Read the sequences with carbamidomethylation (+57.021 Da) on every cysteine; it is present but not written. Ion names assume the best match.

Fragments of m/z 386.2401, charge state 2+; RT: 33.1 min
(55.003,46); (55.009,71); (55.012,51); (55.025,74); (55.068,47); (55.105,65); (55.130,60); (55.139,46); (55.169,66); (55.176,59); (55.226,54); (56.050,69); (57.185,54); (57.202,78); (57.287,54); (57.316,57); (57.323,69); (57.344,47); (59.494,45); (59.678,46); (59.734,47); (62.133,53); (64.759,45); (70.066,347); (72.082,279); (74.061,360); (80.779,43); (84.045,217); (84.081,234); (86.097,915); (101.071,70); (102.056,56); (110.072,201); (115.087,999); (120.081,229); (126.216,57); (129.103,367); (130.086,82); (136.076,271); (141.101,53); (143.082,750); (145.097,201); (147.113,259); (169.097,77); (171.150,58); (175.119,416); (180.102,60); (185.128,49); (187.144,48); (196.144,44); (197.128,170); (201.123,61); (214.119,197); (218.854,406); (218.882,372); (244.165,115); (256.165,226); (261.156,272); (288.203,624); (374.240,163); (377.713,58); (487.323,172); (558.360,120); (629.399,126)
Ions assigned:
* 84.081 = immonium K-NH3
* 86.097 = immonium L/I
* 115.087 = a(2)
* 129.103 = y(1)-H2O
* 130.086 = y(1)-NH3
* 143.082 = b(2)
* 147.113 = y(1)
* 214.119 = b(3)
* 244.165 = y(4) 2+
* 256.165 = int AAL
* 261.156 = y(2)
* 374.240 = y(3)
* 487.323 = y(4)
* 558.360 = y(5)
* 629.399 = y(6)
Rank 1: AAAALLNK
Assignment confidence: 99%
Monoisotopic mass: 770.4650 Da
Error: +0.8 ppm
Cleavages seen: 6 of 7
Precursor neutral mass: 770.466 Da
Residues the ladder does not order: none

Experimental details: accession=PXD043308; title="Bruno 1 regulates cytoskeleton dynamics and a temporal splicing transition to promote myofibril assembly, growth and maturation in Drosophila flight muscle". Species of origin: Drosophila melanogaster. The sample: material: flight muscle. Digestion of the proteins employed trypsin. Spectra were recorded on Q Exactive HF using HCD fragmentation.